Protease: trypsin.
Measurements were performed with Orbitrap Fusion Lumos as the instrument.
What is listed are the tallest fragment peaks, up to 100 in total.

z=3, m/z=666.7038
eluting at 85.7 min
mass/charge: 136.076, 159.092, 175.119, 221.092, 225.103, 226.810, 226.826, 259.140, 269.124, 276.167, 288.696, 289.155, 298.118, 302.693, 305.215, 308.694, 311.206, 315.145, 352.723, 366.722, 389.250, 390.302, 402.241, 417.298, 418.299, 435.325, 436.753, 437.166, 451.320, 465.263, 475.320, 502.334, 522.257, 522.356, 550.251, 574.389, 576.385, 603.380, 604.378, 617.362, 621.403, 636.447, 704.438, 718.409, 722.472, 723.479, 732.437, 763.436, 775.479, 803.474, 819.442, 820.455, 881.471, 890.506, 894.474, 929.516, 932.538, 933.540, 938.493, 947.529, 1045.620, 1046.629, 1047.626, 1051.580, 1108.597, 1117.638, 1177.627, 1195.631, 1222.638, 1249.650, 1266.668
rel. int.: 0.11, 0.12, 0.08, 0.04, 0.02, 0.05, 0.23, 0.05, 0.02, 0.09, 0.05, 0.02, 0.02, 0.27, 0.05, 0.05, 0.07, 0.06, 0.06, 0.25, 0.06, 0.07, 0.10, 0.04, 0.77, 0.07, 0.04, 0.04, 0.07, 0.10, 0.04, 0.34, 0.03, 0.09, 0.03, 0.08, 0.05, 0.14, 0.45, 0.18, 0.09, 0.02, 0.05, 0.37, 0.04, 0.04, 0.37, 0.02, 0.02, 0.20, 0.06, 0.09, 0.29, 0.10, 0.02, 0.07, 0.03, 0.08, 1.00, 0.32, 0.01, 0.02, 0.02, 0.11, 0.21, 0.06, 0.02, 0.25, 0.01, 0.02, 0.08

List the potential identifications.
#1 [TMTpro]-LWQASGLGYTDLITR	99%

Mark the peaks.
[(136.076, "imm. Y"), (159.092, "imm. W"), (175.119, "y1"), (221.092, "int(GY)"), (259.140, "y2-NH3"), (276.167, "y2"), (305.215, "cleaved tag"), (315.145, "int(WQ)"), (389.250, "y3"), (390.302, "a1"), (418.299, "b1"), (437.166, "int(GYTD)"), (502.334, "y4"), (576.385, "a2"), (604.378, "b2"), (617.362, "y5"), (704.438, "a3"), (718.409, "y6"), (732.437, "b3"), (775.479, "a4"), (803.474, "b4"), (881.471, "y7"), (890.506, "b5"), (929.516, "b6-H2O"), (938.493, "y8"), (947.529, "b6"), (1051.580, "y9"), (1108.597, "y10"), (1117.638, "b8"), (1177.627, "y11-H2O"), (1195.631, "y11"), (1249.650, "y12-NH3"), (1266.668, "y12")]